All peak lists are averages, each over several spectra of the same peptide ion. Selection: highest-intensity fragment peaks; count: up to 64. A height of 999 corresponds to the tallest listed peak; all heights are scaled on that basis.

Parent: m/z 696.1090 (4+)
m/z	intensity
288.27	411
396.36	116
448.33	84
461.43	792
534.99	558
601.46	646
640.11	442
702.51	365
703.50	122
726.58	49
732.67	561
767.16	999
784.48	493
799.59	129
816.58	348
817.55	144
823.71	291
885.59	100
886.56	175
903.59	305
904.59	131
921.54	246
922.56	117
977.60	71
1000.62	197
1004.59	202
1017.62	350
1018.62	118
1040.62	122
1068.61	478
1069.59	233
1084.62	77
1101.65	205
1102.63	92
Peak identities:
y2: 288.27
b7(2+): 461.43
b8(2+): 534.99
y5: 601.46
b10(2+): 640.11
y6: 702.51
y6 isotope: 703.50
b12(2+): 732.67
b13-18(2+): 767.16
b6: 784.48
y7-17: 799.59
y7: 816.58
y7 isotope: 817.55
b14-18(2+): 823.71
y8-18: 885.59
y8-17: 886.56
y8: 903.59
y8 isotope: 904.59
b7: 921.54
b7 isotope: 922.56
y9-17: 1000.62
y9: 1017.62
y9 isotope: 1018.62
b18(2+) or a8: 1040.62
b8: 1068.61
b8 isotope: 1069.59
y10-17: 1101.65
y10-17 isotope: 1102.63
ID: M(ox)RFVYAHFPINASITNSNTAIEIR
Certainty: fairly confident
Mods: oxidation on M1
Chemical formula: C124H193N35O36S

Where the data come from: This one is from Zea mays. How were the ions fragmented? By HCD. Low-resolution MS/MS; allow 0.5 m/z on fragment masses.